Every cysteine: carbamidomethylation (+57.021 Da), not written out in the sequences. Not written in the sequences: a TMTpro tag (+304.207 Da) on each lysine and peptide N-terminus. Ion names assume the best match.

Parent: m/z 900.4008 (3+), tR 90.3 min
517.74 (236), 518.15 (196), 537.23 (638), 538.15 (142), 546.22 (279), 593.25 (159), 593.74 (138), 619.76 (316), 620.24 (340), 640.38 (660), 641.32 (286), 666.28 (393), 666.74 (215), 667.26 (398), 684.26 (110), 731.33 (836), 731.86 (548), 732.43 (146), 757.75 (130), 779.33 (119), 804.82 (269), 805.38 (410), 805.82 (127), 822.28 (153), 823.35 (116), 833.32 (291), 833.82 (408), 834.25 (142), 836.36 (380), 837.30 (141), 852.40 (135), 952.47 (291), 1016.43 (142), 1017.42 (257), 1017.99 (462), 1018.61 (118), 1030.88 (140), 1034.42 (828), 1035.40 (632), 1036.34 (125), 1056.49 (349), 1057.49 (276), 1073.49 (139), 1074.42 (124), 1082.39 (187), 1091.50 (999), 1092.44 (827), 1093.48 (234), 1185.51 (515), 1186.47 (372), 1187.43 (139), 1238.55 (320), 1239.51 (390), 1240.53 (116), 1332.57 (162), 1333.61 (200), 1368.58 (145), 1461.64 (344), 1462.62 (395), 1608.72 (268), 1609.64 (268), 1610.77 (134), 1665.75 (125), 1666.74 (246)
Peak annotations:
- y4, 537.23
- y5, 666.28
- y6, 779.33
- y7, 836.36
- y9, 1034.42
- y9(2+), 517.74
- y10, 1091.50
- y10(2+), 546.22
- y11, 1238.55
- y11(2+), 620.24
- y12(2+), 684.26
- y13(2+), 757.75
- y14(2+), 822.28
- y18(2+), 1030.88
- b3, 640.38
- b5, 852.40
- b7, 1056.49
- b8, 1185.51
- b8(2+), 593.25
- b9, 1332.57
- b10, 1461.64
- b10(2+), 731.33
- b11, 1608.72
- b11(2+), 804.82
- b12, 1665.75
- b12(2+), 833.82
- b17(2+), 1082.39
- y9-H2O, 1016.43
- y9-NH3 or b16(2+), 1017.42
- y4 iso1, 538.15
- b3 iso1, 641.32
- y7 iso1, 837.30
- y9 iso1, 1035.40
- b7 iso1, 1057.49
- y10 iso1, 1092.44
- b8 iso1, 1186.47
- b11 iso1, 1609.64
First choice: N(deam)GYPDGFEFEFGPTGLESCDR (95%)
Intensity explained: 67%; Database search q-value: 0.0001; Observed mass: 2698.181 Da; Stretches of unproven order: N1-Y3, P4-D5, G6-F7, P13-T14, S18-R21

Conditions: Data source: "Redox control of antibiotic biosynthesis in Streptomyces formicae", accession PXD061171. The sample is from Streptomyces formicae. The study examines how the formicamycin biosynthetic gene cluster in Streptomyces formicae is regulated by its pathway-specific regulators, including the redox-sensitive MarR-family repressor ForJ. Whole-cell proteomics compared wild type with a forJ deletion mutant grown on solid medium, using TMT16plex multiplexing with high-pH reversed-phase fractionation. Experimental condition: material: whole-cell biomass; medium: SFM agar; time: 5 days growth. Digestion protease: trypsin. Setup: Orbitrap Eclipse, CID. MS2 resolution: low (0.5 m/z tolerance).